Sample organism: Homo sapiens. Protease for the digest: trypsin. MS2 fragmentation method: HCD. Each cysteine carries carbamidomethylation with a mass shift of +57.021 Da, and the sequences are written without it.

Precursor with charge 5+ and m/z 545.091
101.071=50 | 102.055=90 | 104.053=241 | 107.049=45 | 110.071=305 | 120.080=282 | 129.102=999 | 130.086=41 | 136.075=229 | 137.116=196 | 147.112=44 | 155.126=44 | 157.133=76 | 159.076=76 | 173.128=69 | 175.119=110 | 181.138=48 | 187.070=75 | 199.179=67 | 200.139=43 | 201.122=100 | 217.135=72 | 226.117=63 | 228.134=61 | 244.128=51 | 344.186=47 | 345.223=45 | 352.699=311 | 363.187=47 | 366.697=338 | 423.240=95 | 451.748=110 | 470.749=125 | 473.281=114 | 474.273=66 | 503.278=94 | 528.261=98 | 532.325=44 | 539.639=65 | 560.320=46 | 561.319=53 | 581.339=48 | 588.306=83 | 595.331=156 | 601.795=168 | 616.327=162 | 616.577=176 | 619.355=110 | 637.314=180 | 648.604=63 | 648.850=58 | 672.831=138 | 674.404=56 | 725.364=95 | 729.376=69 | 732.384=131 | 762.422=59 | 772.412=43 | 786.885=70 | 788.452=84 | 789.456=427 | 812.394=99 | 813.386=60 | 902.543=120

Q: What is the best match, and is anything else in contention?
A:
* MKFTRPLFKDLAAFDKSHDQAVR (confident, 99%)

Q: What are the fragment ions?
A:
- Q immonium, 101.071
- M immonium, 104.053
- H immonium, 110.071
- F immonium, 120.080
- y1, 175.119
- y3, 345.223
- y6^2, 363.187
- y8^2, 470.749
- y4, 473.281
- y9^2, 528.261
- y5, 588.306
- y10^2, 601.795
- y11^2, 637.314
- y12^2, 672.831
- y6, 725.364
- y13^2, 729.376
- y20^3, 772.412
- y14^2, 786.885
- y7, 812.394

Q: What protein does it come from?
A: Leukotriene A-4 hydrolase (LTA4H, P09960), residues 565 to 587.

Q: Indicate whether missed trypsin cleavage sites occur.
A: It contains 3, located after K2, K9 and K16.

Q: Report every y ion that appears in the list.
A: y1, y3, y4, y5, y6, y7, y8, y9, y10, y11, y12, y13, y14 and y20.